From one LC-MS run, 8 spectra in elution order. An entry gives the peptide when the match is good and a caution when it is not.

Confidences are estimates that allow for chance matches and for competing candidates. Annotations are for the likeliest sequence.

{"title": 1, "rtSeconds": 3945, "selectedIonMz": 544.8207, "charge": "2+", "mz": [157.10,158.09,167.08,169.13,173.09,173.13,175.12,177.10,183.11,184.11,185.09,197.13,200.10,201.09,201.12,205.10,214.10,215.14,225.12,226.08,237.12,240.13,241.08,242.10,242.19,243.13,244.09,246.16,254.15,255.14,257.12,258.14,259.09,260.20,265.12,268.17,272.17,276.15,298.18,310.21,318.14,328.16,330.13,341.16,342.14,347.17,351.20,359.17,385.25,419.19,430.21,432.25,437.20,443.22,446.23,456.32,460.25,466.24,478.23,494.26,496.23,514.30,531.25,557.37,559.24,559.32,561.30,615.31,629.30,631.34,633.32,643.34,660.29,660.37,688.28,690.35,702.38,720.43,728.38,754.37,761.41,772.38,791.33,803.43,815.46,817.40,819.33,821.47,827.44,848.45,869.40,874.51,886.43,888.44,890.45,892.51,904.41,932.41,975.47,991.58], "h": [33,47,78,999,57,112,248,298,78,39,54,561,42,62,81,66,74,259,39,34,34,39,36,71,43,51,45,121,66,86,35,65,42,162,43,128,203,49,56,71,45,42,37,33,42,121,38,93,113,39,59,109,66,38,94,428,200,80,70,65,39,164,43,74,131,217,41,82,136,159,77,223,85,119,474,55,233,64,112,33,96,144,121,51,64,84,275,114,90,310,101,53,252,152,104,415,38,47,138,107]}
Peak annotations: {"y2+": 260.20, "y4+": 456.32, "y5+": 557.37, "y6+": 720.43, "y7+": 821.47, "y8+": 892.51, "y9+": 991.58, "b2+": 197.13, "b3+": 268.17, "b6+": 633.32, "y2-H2O+": 242.19, "y8-H2O+": 874.51, "b4-H2O+": 351.20, "b6-H2O+": 615.31, "a2+": 169.13, "internal TPV": 298.18, "internal PVI": 310.21, "internal ATYT": 437.20}
Proposed sequence: PVATYTPVIK 0.99
Mods: none
Molecular formula: C52H85N11O14
Bonds covered: 7 of 9
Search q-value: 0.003
Protein: NADH-dependent flavin oxidoreductase, Oye family (SPO2615, Q5LQ81)
Residues: 243-252

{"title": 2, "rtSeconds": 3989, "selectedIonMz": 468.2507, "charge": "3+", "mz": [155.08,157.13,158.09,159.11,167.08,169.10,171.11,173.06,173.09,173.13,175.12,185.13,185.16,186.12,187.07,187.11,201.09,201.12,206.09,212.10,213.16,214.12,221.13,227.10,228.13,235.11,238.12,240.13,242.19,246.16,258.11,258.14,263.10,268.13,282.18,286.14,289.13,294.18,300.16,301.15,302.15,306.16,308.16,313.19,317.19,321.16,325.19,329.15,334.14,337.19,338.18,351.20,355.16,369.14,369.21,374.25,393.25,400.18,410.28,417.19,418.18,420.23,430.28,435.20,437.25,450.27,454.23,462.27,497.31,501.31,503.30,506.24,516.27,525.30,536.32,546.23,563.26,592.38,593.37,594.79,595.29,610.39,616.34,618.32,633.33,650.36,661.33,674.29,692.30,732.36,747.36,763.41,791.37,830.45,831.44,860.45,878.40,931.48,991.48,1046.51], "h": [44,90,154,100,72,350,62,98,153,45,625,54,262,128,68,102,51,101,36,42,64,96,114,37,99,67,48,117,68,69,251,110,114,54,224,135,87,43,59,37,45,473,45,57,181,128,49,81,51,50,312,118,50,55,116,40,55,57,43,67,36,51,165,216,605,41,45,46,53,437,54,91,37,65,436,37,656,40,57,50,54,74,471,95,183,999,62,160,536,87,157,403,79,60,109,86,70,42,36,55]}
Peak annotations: {"y3+": 374.25, "y4+": 503.30, "y5+": 618.32, "y6+": 747.36, "y7+": 860.45, "y8+": 931.48, "y9+": 1046.51, "y11++": 594.79, "b2+": 213.16, "y5-NH3++": 301.15, "a2+": 185.16, "y11++ isotope": 595.29}
Proposed sequence: LVAADALEDEARK via the M+2 peak 0.90
Mods: none
Molecular formula: C59H101N17O22
Bonds covered: 8 of 12
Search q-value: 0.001
Protein: Enoyl-CoA hydratase/isomerase family protein (SPOA0404, Q5LKH7)
Residues: 189-201

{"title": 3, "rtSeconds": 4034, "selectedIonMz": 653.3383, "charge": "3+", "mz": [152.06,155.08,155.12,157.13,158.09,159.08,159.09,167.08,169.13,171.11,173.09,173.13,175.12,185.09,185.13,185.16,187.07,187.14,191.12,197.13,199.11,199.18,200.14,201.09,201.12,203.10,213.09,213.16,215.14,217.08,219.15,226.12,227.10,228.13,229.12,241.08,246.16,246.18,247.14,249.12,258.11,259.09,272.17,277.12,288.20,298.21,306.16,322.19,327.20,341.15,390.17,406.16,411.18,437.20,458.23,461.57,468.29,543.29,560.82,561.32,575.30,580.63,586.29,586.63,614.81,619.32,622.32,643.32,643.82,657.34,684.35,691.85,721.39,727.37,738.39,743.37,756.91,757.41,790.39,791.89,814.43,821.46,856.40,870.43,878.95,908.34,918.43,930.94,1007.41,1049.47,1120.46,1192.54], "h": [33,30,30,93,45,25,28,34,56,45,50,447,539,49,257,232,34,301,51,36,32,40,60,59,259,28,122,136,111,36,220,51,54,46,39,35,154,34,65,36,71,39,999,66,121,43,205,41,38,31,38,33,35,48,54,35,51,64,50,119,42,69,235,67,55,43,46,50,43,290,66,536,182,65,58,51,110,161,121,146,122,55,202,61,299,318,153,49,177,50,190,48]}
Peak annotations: {"y1+": 175.12, "y4+": 458.23, "y12++": 657.34, "y13++": 721.39, "y14++": 756.91, "y15+++": 543.29, "y16++": 878.95, "y17+++": 619.32, "b2+": 201.12, "b8+": 814.43, "y1-NH3+": 158.09, "y16-NH3++": 870.43, "b15-NH3++": 790.39, "a2+": 173.13, "internal LTRP": 468.29, "y14++ isotope": 757.41}
Proposed sequence: TVEDAKAVEGELTRPGER via the M+1 peak 0.90
Mods: none
Molecular formula: C81H137N25O31
Bonds covered: 9 of 17
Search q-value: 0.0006
Protein: YbaK/prolyl-tRNA synthetase domain protein (SPO3242, Q5LNG3)
Residues: 45-62

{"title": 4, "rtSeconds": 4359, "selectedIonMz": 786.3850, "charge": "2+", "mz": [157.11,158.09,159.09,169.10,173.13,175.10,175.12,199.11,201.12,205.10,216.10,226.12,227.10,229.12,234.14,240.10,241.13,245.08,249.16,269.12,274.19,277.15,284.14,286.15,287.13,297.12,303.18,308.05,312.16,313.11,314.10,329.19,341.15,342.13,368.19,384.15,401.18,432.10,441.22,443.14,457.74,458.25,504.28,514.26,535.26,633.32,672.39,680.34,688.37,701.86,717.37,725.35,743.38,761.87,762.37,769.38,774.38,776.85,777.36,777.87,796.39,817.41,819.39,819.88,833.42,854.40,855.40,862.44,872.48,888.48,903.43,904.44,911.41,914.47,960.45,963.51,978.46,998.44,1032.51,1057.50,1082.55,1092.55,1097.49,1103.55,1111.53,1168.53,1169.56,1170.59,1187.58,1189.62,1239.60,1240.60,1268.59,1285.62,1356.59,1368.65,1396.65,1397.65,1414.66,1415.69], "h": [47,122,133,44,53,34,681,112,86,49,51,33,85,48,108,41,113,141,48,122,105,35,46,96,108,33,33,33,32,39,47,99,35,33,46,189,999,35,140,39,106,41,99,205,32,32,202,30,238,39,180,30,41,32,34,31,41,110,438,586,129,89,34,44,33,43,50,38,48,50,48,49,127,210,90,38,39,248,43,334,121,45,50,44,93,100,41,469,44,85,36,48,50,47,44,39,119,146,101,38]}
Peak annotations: {"y1+": 175.12, "y6+": 717.37, "y8+": 903.43, "y9+": 960.45, "y10+": 1057.50, "y11+": 1170.59, "y12+": 1285.62, "y13+": 1414.66, "b2+": 286.15, "b3+": 401.18, "b4+": 514.26, "b7+": 725.35, "b8+": 854.40, "b9+": 911.41, "b10+": 1097.49, "b11+": 1168.53, "b13+": 1396.65, "y1-H2O+": 157.11, "y1-NH3+": 158.09, "y2-NH3+": 287.13, "y12-NH3+": 1268.59, "b2-NH3+": 269.12, "b3-NH3+": 384.15, "a13+": 1368.65, "p-NH3++": 777.36, "internal DL-CO": 201.12, "internal DL": 229.12, "internal ED": 245.08, "internal PGGE": 341.15, "immonium W": 159.09, "p-NH3++ isotope": 777.87, "b8+ isotope": 855.40, "y8+ isotope": 904.44, "b13+ isotope": 1397.65}
Proposed sequence: REDLPGGEGWAVER via the M+1 peak 0.99
Mods: none
Molecular formula: C67H103N21O23
Bonds covered: 12 of 13
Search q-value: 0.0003
Protein: Cyclase, putative (SPO0835, Q5LV67)
Residues: 54-67

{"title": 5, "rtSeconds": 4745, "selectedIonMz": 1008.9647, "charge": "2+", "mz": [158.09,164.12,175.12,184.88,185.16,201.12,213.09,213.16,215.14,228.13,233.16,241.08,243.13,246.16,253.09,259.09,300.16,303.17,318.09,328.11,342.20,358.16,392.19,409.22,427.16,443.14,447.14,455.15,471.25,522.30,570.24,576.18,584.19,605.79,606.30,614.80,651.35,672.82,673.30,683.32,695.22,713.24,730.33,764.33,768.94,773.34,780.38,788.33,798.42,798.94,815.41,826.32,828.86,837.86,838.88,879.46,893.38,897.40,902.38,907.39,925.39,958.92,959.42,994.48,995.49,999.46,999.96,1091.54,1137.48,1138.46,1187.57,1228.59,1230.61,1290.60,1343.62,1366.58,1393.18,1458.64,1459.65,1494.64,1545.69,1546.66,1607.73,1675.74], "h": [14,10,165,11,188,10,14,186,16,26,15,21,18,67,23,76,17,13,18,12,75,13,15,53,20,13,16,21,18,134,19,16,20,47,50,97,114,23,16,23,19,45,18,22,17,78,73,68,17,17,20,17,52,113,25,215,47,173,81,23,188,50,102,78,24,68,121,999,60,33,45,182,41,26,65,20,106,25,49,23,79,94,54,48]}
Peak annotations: {"y1+": 175.12, "y2+": 246.16, "y3+": 409.22, "y4+": 522.30, "y5+": 651.35, "y6+": 780.38, "y7+": 879.46, "y8+": 994.48, "y9+": 1091.54, "y10+": 1228.59, "y10++": 614.80, "y11+": 1343.62, "y12+": 1458.64, "y13+": 1545.69, "y13++": 773.34, "y14++": 837.86, "y15++": 902.38, "y16++": 958.92, "b2+": 213.16, "b3+": 342.20, "b4+": 471.25, "b6+": 673.30, "b7+": 788.33, "b8+": 925.39, "b10+": 1137.48, "b13+": 1494.64, "b14+": 1607.73, "y1-NH3+": 158.09, "y3-NH3+": 392.19, "y10-H2O++": 605.79, "y10-NH3++": 606.30, "y13-H2O++": 764.33, "y14-H2O++": 828.86, "y15-H2O++": 893.38, "b8-H2O+": 907.39, "a2+": 185.16, "a8+": 897.40, "p-H2O++": 999.46, "p-NH3++": 999.96, "internal PD": 213.09, "internal LE-CO": 215.14, "internal EE-H2O": 241.08, "internal LE": 243.13, "internal DH": 253.09, "internal EE": 259.09, "internal SDD": 318.09, "internal VEE": 358.16, "internal ESDD": 447.14, "internal SDDH": 455.15, "internal PDVEE": 570.24, "internal PDVEEL": 683.32, "y16++ isotope": 959.42, "y12+ isotope": 1459.65}
Proposed sequence: VLEESDDHPDVEELYAR via the M+1 peak 0.99
Mods: none
Molecular formula: C86H130N22O34
Bonds covered: 16 of 16
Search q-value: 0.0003
Protein: Ferric uptake regulation protein (mur, Q5LQL1)
Residues: 26-42

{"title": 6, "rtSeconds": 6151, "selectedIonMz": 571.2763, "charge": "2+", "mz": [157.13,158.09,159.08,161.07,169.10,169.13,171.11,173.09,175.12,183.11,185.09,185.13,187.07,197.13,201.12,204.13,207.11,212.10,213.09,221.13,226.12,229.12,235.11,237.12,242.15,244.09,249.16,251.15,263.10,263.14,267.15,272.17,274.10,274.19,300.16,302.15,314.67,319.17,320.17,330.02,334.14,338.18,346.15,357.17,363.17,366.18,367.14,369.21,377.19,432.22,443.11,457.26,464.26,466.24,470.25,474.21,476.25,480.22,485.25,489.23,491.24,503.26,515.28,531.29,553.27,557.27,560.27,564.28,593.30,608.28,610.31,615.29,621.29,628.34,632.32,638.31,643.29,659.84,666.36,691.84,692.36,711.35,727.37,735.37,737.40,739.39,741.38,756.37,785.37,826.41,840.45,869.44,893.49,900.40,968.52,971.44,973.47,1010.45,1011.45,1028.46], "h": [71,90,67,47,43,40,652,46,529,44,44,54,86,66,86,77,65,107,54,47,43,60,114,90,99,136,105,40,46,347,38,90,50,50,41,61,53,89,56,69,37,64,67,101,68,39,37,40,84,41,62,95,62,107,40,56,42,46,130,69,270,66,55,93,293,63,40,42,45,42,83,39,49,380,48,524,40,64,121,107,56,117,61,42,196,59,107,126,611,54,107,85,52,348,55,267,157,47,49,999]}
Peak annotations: {"y1+": 175.12, "y2+": 274.19, "y3+": 377.19, "y4+": 491.24, "y5+": 638.31, "y6+": 785.37, "y7+": 900.40, "y8+": 971.44, "y9+": 1028.46, "b2+": 171.11, "b3+": 242.15, "b4+": 357.17, "y1-NH3+": 158.09, "y4-NH3+": 474.21, "y5-NH3+": 621.29, "y9-H2O+": 1010.45, "internal AD-CO": 159.08, "internal AD": 187.07, "internal DF-CO": 235.11, "internal GAD": 244.09, "internal DF": 263.10, "internal ADF": 334.14, "y9-H2O+ isotope": 1011.45}
Proposed sequence: IGADFFNCVR 0.99
Mods: none
Molecular formula: C51H76N14O14S
Bonds covered: 9 of 9
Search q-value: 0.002
Protein: Elongation factor G (fusA, Q5LMR4)
Residues: 151-160

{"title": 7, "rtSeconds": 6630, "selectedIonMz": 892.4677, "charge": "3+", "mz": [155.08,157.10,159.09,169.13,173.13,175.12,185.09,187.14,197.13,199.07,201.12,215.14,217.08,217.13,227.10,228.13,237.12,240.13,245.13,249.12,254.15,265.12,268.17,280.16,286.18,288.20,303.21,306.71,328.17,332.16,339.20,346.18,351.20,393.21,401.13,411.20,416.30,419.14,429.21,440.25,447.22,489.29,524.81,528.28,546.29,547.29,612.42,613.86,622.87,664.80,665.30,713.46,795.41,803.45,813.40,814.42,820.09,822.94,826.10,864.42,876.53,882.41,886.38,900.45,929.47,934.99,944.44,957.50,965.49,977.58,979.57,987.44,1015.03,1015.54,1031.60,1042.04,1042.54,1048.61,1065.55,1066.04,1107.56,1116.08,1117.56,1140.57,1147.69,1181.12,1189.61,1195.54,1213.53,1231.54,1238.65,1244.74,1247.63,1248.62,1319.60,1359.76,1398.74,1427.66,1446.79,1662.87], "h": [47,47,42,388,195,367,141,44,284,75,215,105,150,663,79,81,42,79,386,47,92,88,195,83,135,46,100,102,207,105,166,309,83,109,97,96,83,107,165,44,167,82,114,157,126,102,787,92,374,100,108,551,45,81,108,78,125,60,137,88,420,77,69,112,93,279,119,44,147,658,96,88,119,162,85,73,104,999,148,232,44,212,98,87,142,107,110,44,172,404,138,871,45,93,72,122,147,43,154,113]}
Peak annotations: {"y1+": 175.12, "y2+": 303.21, "y3+": 416.30, "y5+": 612.42, "y5++": 306.71, "y6+": 713.46, "y7+": 876.53, "y8+": 977.58, "y8++": 489.29, "y9+": 1048.61, "y9++": 524.81, "y10+": 1147.69, "y11+": 1244.74, "y11++": 622.87, "y12+": 1359.76, "y13+": 1446.79, "y15+": 1662.87, "y18++": 965.49, "y19++": 1015.03, "y20++": 1065.55, "y21++": 1116.08, "y22++": 1189.61, "b2+": 201.12, "b5+": 546.29, "b9+": 900.45, "y9-NH3+": 1031.60, "y11-H2O++": 613.86, "y21-NH3++": 1107.56, "b3-H2O+": 280.16, "b5-H2O+": 528.28, "a2+": 173.13, "internal SP-CO": 157.10, "internal PV-CO": 169.13, "internal SP": 185.09, "internal PV": 197.13, "internal SE-H2O": 199.07, "internal SE": 217.08, "internal PF-CO": 217.13, "internal TY-CO": 237.12, "internal PF": 245.13, "internal FT": 249.12, "internal TY": 265.12, "internal PVA": 268.17, "internal PFT-H2O": 328.17, "internal SPF": 332.16, "internal PFT": 346.18, "internal SESD": 419.14, "internal PFTT": 447.22, "y19++ isotope": 1015.54, "y20++ isotope": 1066.04}
Proposed sequence: LSPFTTVN[Ammonia-loss]GISESDPVATYTPVIKR 0.70

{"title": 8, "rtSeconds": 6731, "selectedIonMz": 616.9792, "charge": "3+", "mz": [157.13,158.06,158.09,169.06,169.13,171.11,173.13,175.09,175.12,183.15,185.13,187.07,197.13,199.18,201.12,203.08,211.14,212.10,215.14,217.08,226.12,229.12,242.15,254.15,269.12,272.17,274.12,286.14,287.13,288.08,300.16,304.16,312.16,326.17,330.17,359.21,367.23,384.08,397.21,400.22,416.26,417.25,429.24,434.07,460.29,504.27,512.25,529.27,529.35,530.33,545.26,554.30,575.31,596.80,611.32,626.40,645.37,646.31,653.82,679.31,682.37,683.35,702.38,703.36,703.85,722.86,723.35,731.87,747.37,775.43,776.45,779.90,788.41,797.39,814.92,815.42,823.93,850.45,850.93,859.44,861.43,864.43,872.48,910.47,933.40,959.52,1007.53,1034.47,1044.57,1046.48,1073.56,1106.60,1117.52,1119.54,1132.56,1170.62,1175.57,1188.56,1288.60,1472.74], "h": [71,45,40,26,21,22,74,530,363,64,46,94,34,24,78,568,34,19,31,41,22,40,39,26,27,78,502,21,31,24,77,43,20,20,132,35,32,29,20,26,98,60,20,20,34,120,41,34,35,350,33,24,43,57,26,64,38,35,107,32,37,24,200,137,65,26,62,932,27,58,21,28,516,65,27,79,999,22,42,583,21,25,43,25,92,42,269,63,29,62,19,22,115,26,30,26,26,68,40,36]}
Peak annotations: no ion series assigned
Proposed sequence: unassigned

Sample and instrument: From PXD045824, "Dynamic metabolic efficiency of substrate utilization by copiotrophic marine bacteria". Species listed for the study: Alteromonas macleodii and Ruegeria pomeroyi DSS-3. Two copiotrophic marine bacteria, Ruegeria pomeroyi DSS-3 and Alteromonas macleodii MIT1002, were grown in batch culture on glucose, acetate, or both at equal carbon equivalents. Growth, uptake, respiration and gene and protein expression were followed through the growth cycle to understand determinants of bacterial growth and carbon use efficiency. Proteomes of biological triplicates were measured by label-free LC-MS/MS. Sample details: strain: DSS-3; material: cells; medium: acetate. Protease: trypsin. Mass spectrometer used: Orbitrap Fusion.